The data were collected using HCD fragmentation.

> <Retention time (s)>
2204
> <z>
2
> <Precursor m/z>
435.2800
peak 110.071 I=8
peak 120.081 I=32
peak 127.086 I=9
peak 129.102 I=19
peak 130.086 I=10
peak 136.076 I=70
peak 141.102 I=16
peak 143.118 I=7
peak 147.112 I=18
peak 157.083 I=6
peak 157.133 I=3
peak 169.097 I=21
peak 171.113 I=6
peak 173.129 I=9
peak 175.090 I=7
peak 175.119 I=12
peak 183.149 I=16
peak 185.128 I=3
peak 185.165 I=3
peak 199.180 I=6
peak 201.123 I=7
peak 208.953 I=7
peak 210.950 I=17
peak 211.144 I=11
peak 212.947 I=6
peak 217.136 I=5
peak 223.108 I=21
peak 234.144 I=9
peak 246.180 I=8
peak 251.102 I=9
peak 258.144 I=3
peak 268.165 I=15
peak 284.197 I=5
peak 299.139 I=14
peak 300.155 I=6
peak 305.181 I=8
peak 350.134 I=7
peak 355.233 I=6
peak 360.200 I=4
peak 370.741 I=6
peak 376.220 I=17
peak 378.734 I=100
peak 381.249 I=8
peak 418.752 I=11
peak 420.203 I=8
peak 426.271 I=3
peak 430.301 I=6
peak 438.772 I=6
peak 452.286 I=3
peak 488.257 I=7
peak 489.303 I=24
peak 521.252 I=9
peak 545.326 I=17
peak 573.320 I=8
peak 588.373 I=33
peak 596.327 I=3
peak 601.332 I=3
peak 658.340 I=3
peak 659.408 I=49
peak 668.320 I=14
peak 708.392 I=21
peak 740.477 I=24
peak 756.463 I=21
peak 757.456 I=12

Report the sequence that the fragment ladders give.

The precursor sits at m/z 435.2800 with charge 2+, so the neutral mass is 868.545 Da.

y ions: C-terminus first, starting mass water plus a proton (19.018):
y1 147.112: +128.094 = K
y2 234.144: +87.032 = S
y3 305.181: +71.037 = A
y4 376.220: +71.039 = A
y5 489.303: +113.083 = L/I
y6 588.373: +99.070 = V
y7 659.408: +71.035 = A
y8 756.463: +97.055 = P
From: last y ion; to: whole peptide (MH+); difference: 113.09 = L/I

b series, reading in from the N-terminus, initial value a proton (1.007):
b2 211.144: +210.137 = a mass that would fit L/I + P
b4 381.249: +170.105 = a mass that would fit A + V, or G + L/I

The match is LPAVIAASK (calculated mass 868.538 Da). Caveat: nothing in these steps tells L from I.

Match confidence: probable, 90%
Labelled peaks: 129.102 y1-H2O, 130.086 y1-NH3, 147.112 y1, 183.149 a2, 211.144 b2, 234.144 y2, 268.165 internal-PAV, 284.197 internal-AVI, 305.181 y3, 355.233 internal-AVIA, 376.220 y4, 378.734 y8²⁺, 381.249 b4, 426.271 p-H2O²⁺, 452.286 internal-PAVIA, 489.303 y5, 588.373 y6, 659.408 y7, 756.463 y8